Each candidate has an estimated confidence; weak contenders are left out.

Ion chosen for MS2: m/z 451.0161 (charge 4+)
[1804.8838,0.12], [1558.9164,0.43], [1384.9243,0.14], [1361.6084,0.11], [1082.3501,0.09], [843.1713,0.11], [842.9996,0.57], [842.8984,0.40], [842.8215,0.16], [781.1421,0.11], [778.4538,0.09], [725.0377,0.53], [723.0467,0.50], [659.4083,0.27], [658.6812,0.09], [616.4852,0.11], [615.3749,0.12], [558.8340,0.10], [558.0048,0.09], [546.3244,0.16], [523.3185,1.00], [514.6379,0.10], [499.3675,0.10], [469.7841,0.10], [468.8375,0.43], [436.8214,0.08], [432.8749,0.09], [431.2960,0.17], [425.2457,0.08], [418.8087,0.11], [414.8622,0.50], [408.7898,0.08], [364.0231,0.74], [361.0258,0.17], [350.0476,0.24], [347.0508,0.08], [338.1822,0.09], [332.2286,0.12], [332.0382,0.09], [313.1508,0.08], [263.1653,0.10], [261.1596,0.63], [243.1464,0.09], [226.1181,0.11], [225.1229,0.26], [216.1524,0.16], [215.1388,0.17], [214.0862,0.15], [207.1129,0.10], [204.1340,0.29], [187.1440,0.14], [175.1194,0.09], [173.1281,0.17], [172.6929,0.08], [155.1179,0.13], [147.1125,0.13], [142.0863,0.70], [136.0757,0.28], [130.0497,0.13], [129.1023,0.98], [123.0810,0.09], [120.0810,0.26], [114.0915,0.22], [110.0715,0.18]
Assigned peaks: 147.1125 = y1 +K, 204.1340 = y2 +G, 332.2286 = y3 +K, 431.2960 = y4 +V, 216.1524 = y4^2, 546.3244 = y5 +D, 659.4083 = y6 +L, 558.8340 = y10^2, 615.3749 = y11^2 +L, 1558.9164 = y14 +SNK, 558.0048 = y15^3 +L, 130.0497 = b1 +(ac)-S, 129.1023 = y1-H2O, 225.1229 = b2-H2O, 215.1388 = a2
What it could be:
- (ac)-SLSNKLTLDKLDVKGK, 99%
Modifications: acetylation on the N-terminus; Molecular formula: C79H141N21O26; Calculated monoisotopic mass: 1800.0357 Da; Mass error: -0.2 ppm; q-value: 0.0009; From protein: Phosphoglycerate kinase 1 (PGK1, P00558); Location: 2-17; Protein's organism: Homo sapiens; Neutral mass: 1800.035 Da

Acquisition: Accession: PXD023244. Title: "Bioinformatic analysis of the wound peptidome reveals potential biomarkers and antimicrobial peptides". Material from Homo sapiens was analysed. The study characterizes the low molecular weight peptidome of human wound fluids (sterile acute drainage fluid after mastectomy, and dressing fluid from non-infected and infected facial skin graft wounds) to find biomarkers and antimicrobial peptides. Measurement was carried out with no protease digestion.